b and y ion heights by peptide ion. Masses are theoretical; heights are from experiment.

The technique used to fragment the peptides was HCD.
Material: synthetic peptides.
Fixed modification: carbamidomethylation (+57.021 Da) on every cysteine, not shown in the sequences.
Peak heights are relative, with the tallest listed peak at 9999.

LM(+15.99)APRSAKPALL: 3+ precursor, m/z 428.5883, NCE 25
(132.102 | 1006) (y1+),
(245.186 | 437) (y2+),
(261.127 | 1428) (b2+),
(293.163 | 73) (b5++),
(316.223 | 20) (y3+),
(332.164 | 320) (b3+),
(336.679 | 8) (b6++),
(372.197 | 51) (b7++),
(428.274 | 131) (y8++),
(436.245 | 113) (b8++),
(476.801 | 1225) (y9++),
(484.771 | 58) (b9++),
(512.319 | 9999) (y10++),
(520.289 | 1361) (b10++),
(541.371 | 24) (y5+),
(576.832 | 974) (b11++),
(585.837 | 7314) (y11++),
(699.440 | 34) (y7+),
(743.387 | 56) (b7+),
(871.482 | 97) (b8+),
(952.594 | 11) (y9+),
(1039.572 | 20) (b10+)

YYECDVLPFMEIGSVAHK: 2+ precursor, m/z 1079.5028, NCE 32
(284.172 | 757) (y2+),
(327.134 | 1692) (b2+),
(456.177 | 729) (b3+),
(598.331 | 737) (y6+),
(731.234 | 892) (b5+),
(830.303 | 641) (b6+),
(971.498 | 795) (y9+),
(1215.619 | 9999) (y11+),
(1328.703 | 1944) (y12+),
(1542.798 | 480) (y14+)

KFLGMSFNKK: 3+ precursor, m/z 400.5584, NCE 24
(147.113 | 1932) (y1+),
(268.663 | 1297) (y4++),
(275.208 | 804) (y2+),
(312.179 | 3894) (y5++),
(377.699 | 1030) (y6++),
(389.251 | 3220) (y3+),
(389.255 | 3220) (b3+),
(406.210 | 1411) (y7++),
(406.212 | 1411) (b7++),
(446.276 | 6928) (b4+),
(462.752 | 4624) (y8++),
(527.281 | 447) (b9++),
(536.286 | 9999) (y9++),
(577.317 | 2198) (b5+),
(623.351 | 7856) (y5+),
(664.349 | 1118) (b6+),
(754.392 | 876) (y6+),
(811.413 | 4585) (y7+),
(811.417 | 4585) (b7+)

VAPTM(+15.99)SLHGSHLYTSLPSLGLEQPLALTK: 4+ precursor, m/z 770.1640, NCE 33
(147.113 | 2014) (y1+),
(171.113 | 2890) (b2+),
(248.160 | 2610) (y2+),
(268.166 | 414) (b3+),
(321.713 | 1378) (y6++),
(361.245 | 1814) (y3+),
(427.215 | 358) (b8++),
(432.282 | 2315) (y4+),
(545.366 | 445) (y5+),
(567.772 | 329) (b11++),
(624.314 | 612) (b12++),
(632.649 | 433) (b18+++),
(642.419 | 9999) (y6+),
(683.901 | 518) (y13++),
(689.351 | 418) (b20+++),
(716.365 | 690) (b7+),
(756.369 | 1164) (b14++),
(799.885 | 1460) (b15++),
(856.427 | 3252) (b16++),
(899.520 | 4697) (y8+),
(948.470 | 2391) (b18++),
(1012.604 | 984) (y9+),
(1033.522 | 2400) (b20++),
(1069.625 | 3137) (y10+)

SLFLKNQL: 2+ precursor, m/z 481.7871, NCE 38
(132.102 | 2312) (y1+),
(201.123 | 9999) (b2+),
(348.192 | 2680) (b3+),
(374.203 | 2514) (y3+),
(461.276 | 319) (b4+),
(502.298 | 8461) (y4+),
(615.382 | 3056) (y5+),
(703.414 | 574) (b6+),
(762.451 | 2075) (y6+)